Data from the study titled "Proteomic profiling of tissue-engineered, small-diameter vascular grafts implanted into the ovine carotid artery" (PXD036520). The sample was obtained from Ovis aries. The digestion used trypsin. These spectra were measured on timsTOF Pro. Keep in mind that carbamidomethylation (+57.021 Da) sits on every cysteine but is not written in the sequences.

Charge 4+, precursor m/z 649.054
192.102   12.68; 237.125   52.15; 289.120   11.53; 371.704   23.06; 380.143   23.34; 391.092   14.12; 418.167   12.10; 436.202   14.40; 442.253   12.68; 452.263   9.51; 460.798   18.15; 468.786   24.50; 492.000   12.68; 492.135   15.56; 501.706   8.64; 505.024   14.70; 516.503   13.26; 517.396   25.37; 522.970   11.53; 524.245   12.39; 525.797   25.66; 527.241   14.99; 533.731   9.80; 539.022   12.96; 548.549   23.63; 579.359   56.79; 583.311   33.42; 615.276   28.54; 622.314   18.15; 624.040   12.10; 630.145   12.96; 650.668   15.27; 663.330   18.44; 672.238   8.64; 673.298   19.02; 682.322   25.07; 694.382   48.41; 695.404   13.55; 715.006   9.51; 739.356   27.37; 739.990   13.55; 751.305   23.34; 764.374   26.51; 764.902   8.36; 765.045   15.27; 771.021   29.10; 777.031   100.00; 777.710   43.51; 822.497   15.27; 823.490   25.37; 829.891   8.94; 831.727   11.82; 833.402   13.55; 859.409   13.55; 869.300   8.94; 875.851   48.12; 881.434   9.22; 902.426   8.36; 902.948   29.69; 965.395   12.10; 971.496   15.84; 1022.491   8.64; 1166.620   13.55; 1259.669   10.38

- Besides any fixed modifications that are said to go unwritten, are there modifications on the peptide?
  No modifications to list.

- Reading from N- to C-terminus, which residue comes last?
  R = arginine.

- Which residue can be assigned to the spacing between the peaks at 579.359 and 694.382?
  The observed gap, 115.023, agrees with the residue mass of aspartate (D), 115.027.

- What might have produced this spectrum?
  1. TYDATTHFETTCDDIKDIYKR: confident

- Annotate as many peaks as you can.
  a2 (237.13), b3 (380.14), int CDD (391.09), int TCDD (492.14), y8 2+ (525.80), b9 2+ (533.73), y4 (579.36), y9 2+ (583.31), y10 2+ (663.33), y5 (694.38), y17 3+ (715.01), y12 2+ (764.37), y19 3+ (777.03), y14 2+ (902.43)

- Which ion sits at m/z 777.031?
  m/z 777.031 is assigned as y19 3+, that is, the last 19 residues (DATTHFETTCDDIKDIYKR), charge 3+.